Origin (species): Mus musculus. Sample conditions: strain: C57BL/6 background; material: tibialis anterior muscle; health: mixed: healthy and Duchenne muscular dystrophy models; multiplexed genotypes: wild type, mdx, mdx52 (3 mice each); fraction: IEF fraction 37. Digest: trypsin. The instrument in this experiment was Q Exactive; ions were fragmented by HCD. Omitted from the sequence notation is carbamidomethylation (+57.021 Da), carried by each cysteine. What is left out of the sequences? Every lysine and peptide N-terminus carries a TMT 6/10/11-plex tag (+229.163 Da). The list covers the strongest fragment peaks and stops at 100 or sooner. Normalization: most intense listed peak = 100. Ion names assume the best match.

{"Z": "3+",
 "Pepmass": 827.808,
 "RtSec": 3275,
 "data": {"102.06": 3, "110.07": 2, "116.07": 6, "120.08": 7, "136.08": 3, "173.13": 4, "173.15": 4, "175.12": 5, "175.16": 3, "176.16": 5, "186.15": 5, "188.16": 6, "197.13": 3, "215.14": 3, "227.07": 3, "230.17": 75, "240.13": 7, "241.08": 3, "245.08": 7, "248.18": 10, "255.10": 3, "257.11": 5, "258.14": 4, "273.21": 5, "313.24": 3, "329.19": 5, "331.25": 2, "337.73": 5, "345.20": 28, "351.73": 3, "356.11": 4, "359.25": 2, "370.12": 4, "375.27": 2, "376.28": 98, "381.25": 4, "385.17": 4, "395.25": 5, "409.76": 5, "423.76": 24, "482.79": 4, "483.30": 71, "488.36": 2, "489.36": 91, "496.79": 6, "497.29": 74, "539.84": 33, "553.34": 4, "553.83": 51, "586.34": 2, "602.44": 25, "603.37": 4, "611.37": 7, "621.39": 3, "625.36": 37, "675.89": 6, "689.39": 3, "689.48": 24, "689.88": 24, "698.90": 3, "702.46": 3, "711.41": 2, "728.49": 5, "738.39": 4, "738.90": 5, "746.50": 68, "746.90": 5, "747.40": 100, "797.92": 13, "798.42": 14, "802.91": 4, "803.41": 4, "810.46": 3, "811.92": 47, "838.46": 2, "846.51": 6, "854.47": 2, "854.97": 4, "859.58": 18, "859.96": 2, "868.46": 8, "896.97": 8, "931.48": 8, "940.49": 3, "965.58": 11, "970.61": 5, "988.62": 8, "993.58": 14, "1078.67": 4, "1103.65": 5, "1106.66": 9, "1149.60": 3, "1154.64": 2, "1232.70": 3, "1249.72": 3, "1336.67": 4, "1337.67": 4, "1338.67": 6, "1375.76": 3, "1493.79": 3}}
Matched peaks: 102.06: immonium E; 120.08: immonium F; 227.07: int(ED-H2O); 230.17: intact tag; 240.13: int(LGS-H2O); 245.08: int(ED); 258.14: int(LGS); 345.20: b1; 351.73: b2++; 359.25: y1-NH3; 376.28: y1; 395.25: b3++; 423.76: b4++; 489.36: y2; 497.29: b5++; 553.83: b6++; 602.44: y3; 625.36: b7++; 689.48: y4; 689.88: b8++; 702.46: b2; 728.49: y5-H2O; 738.39: b9-H2O++; 738.90: b9-H2O++ isotope; 746.50: y5; 747.40: b9++; 802.91: b10-H2O++; 803.41: b10-NH3++; 811.92: b10++; 838.46: y13-NH3++; 846.51: b4; 859.58: y6; 868.46: b11++; 896.97: b12++; 931.48: b13-H2O++; 940.49: b13++; 965.58: a5; 970.61: y7-H2O; 988.62: y7; 993.58: b5; 1078.67: a6; 1103.65: y8; 1106.66: b6; 1232.70: y9; 1249.72: b7; 1375.76: y10; 1493.79: b9
Plausible peptides:
1) DKSGFIE(me)EDELGSILK (prob. 0.90)
Monoisotopic mass: 2480.3983 Da | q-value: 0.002 | Protein match: Parvalbumin alpha (Pvalb, P32848) | Residues the ladder does not order: none